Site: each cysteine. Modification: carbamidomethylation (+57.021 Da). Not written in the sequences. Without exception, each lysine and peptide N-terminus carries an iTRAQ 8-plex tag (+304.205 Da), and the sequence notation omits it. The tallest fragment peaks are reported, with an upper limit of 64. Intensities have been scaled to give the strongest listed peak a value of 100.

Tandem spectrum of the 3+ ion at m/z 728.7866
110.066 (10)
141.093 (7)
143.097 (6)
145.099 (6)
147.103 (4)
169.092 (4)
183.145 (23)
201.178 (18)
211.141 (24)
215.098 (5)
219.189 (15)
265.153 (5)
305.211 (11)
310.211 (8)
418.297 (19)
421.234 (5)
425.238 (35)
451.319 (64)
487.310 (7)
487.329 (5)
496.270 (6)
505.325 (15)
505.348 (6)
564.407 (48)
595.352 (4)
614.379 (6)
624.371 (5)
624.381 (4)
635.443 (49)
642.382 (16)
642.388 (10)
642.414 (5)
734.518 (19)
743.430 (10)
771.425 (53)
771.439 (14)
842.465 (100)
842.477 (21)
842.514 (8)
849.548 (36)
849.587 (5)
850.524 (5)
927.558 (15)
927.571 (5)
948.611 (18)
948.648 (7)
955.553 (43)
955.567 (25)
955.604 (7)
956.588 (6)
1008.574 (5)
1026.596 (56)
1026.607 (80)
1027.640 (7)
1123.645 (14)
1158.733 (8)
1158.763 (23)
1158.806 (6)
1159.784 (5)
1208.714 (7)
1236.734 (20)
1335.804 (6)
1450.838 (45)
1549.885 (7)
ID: LSHEALAPLVDVALK, very high, 99%
Molecular formula: C86[13C]14H170N24[15N]2O27; Bonds covered: 14 of 14; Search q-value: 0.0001; Source protein: phosphoglucomutase (alpha-D-glucose-1,6-bisphosphate-dependent) (Ahy_A05g022320, A0A444Z2W0); Residues: 551-565; Protein's organism: Arachis hypogaea; Order taken from the database: none
Peak identities:
mz,ion
451.319,y1 +K
564.407,y2 +L
635.443,y3 +A
734.518,y4 +V
849.548,y5 +D
948.611,y6 +V
1158.733,y8 +PL
418.297,b1 +L
505.325,b2 +S
642.388,b3 +H
771.425,b4 +E
842.465,b5 +A
955.553,b6 +L
1026.596,b7 +A
1123.645,b8 +P
1236.734,b9 +L
1335.804,b10 +V
1450.838,b11 +D
1549.885,b12 +V
487.310,b2-H2O
624.381,b3-H2O
1008.574,b7-H2O
927.558,a6
310.211,PLV internal
425.238,PLVD internal
305.211,intact tag

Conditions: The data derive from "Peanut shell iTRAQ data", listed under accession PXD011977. Biological source: Arachis hypogaea. Experimental condition: run type: fraction series; material: shell; extract: high-pH reversed-phase peptide fraction; itraq channels: mixed treatment conditions. The protease used was trypsin. The instrument used was TripleTOF 5600.